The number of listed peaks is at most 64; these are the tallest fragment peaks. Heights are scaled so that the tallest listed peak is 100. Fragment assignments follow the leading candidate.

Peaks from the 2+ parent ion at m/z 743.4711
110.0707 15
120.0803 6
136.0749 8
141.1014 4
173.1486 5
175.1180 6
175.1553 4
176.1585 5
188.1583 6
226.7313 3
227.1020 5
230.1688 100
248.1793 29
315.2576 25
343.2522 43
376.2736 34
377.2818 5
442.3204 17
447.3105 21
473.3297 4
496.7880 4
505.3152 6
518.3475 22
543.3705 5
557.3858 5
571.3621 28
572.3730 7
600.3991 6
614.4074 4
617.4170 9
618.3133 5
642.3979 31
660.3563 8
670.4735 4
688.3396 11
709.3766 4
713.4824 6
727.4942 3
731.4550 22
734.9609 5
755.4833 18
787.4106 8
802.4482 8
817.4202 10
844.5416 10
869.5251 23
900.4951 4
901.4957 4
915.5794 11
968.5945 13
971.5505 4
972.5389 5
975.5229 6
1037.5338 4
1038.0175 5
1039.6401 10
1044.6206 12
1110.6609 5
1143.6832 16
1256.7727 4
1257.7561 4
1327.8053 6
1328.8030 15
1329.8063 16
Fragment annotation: y1 +K[TMT6plex] = 376.2736; y2 +A = 447.3105; y3 +A = 518.3475; y4 +V = 617.4170; y5 +N = 731.4550; y6 +I = 844.5416; y7 +A = 915.5794; y8 +E = 1044.6206; y9 +V = 1143.6832; b1 +[TMT6plex]-I = 343.2522; b2 +V = 442.3204; b3 +E = 571.3621; b4 +A = 642.3979; b5 +I = 755.4833; b6 +N = 869.5251; b7 +V = 968.5945; b9 +AA = 1110.6609; a1 = 315.2576; a3 = 543.3705; a4 = 614.4074; a5 = 727.4942; prec-NH3²⁺ = 734.9609; tag ion = 230.1688; y1 M+1 = 377.2818; b3 M+1 = 572.3730
Suggested sequence: [TMT6plex]-IVEAINVAAK[TMT6plex]
Confidence: confident
Molecular formula: C62[13C]8H122N14[15N]2O18 | Calculated monoisotopic mass: 1484.9332 Da | Mass error: -3.7 ppm | Intensity explained: 65% | Bond coverage: 9 of 9 | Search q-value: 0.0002 | Neutral mass: 1484.928 Da | Order taken from the database: none

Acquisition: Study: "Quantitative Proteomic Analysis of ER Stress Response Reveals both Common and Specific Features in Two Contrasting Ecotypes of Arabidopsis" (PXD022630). The sample originates from Arabidopsis thaliana. The sample: material: whole seedlings. Digested with trypsin. Spectra were recorded on Q Exactive using HCD fragmentation.